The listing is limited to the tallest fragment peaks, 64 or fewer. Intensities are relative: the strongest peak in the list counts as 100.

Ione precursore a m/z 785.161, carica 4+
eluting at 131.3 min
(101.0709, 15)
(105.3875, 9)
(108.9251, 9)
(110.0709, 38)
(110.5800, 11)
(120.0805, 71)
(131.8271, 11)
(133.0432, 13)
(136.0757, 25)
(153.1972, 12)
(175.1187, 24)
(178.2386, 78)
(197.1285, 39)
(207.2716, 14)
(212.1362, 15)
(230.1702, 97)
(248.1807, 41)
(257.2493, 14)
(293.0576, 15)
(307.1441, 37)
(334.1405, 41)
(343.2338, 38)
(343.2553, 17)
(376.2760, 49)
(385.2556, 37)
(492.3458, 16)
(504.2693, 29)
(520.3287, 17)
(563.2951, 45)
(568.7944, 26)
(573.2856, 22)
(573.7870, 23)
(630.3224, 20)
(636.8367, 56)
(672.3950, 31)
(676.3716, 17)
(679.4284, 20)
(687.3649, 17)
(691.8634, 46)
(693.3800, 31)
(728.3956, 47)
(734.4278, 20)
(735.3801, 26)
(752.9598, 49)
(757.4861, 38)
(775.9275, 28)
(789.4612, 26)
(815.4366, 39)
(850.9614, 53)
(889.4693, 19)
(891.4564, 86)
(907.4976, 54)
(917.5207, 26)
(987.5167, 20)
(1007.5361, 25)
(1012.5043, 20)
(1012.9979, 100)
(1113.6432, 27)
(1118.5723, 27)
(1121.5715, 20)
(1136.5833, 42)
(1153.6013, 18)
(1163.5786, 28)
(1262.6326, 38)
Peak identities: 101.07 -> imm Q, 110.07 -> imm H, 120.08 -> imm F, 136.08 -> imm Y, 175.12 -> y1, 230.17 -> whole tag, 343.26 -> b1, 563.30 -> y5, 676.37 -> y6, 728.40 -> b10²⁺, 734.43 -> b4, 789.46 -> y7, 891.46 -> b14²⁺, 917.52 -> y8, 1013.00 -> b16²⁺, 1113.64 -> y10
Ranked matches:
1) (+229.16)-LYVELHRGEEPGGDQDPVQLLSGFPR - very likely, 90%
Molecular formula: C137[13C]4H218N37[15N]O43 | Calculated monoisotopic mass: 3136.6145 Da | Organism: Felis catus | Neutral mass: 3136.615 Da | Order taken from the database: Y2-E4, L5-E10, P11-D14, Q15-D16, P17-V18, S22-P25

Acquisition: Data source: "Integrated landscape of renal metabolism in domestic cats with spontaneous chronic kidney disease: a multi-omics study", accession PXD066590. The sample was taken from Felis catus. The sample: material: kidney medulla. Enzymatic digestion was performed using trypsin. The measurements were made on Orbitrap Fusion Lumos.